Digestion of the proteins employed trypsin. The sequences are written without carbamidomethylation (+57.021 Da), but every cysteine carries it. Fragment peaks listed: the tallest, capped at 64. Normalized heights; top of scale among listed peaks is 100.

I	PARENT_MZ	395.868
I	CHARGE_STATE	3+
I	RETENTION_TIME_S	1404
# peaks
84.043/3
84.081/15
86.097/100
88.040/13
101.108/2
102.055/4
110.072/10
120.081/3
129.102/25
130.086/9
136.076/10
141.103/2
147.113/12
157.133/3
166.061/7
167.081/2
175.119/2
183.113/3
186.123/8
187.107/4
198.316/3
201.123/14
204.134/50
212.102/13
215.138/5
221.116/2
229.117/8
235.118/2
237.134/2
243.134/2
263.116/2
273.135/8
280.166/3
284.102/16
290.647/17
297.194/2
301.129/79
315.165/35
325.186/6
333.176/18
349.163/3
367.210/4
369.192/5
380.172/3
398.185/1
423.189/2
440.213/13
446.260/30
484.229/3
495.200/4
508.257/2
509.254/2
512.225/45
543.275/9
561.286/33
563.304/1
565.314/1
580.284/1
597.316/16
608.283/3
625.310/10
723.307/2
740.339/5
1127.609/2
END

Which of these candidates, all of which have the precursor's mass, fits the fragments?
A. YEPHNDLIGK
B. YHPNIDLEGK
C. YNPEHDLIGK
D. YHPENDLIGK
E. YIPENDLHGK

Answer: B

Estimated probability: 0.99
Identified fragments: imm. L/I 86.097, b2 301.129, y2 204.134, b4 512.225, y3-H2O 315.165, y5 561.286, y4 446.260, y1-H2O 129.102, y3 333.176, a5 597.316, imm. K-NH3 84.081, internal ID-CO 201.123, internal PN 212.102, imm. D 88.040, internal PNID 440.213, y1 147.113, imm. H 110.072, imm. Y 136.076, b5 625.310, y1-NH3 130.086, y5-H2O 543.275, a2 273.135, y2-H2O 186.123, internal ID 229.117, internal PNI 325.186, b6 740.339, internal LE-CO 215.138, b4-NH3 495.200, imm. E 102.055, y2-NH3 187.107, b5-NH3 608.283, imm. E-H2O 84.043, a4 484.229, internal HPN 349.163, b3-H2O 380.172, imm. K 101.108, internal LE 243.134, internal HP 235.118, b6-NH3 723.307, b3 398.185